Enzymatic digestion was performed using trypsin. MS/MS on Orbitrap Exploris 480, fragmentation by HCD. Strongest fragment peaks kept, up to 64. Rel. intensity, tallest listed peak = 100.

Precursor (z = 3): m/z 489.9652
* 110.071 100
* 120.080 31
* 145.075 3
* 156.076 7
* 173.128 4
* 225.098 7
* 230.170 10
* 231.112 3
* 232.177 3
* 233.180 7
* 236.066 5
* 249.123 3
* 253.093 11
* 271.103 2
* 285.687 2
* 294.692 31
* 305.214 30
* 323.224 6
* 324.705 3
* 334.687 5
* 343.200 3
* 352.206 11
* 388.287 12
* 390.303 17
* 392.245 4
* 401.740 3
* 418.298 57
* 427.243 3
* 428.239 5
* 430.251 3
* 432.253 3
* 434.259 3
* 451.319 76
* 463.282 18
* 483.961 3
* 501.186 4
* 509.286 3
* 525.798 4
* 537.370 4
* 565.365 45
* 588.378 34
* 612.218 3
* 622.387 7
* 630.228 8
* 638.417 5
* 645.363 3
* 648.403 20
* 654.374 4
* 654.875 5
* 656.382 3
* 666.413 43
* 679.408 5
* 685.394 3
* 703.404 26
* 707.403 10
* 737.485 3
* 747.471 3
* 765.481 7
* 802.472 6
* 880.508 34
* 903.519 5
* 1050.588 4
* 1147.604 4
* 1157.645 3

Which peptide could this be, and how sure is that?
{"(+304.21)-IFTVN(+0.98)HK(+304.21)": "99%"}

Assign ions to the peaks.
{"H immonium": 110.071, "y1+": 451.319, "b1+": 418.298, "b2+": 565.365, "b3+": 666.413, "y2+": 588.378, "b5+": 880.508, "y2++": 294.692, "F immonium": 120.080, "whole tag": 305.214, "y3+": 703.404, "b3-H2O+": 648.403, "a1+": 390.303, "y3++": 352.206, "internal-N(+0.98)H": 253.093, "b4+": 765.481, "internal-N(+0.98)H-CO": 225.098, "y4+": 802.472, "y5+": 903.519, "a3+": 638.417, "y6++": 525.798, "a2+": 537.370, "y6+": 1050.588, "internal-FT": 249.123, "internal-FT-H2O": 231.112, "y3-H2O+": 685.394, "b4-H2O+": 747.471, "a4+": 737.485, "y4++": 401.740, "b6++": 509.286, "prec-H2O+++": 483.961}

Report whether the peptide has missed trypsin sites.
Count: 0.

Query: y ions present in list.
y1, y2, y3, y4, y5 and y6.

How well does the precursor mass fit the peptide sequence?
Theoretical m/z = 489.9654, thus error = -0.3 ppm.

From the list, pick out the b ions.
b1, b2, b3, b4, b5 and b6.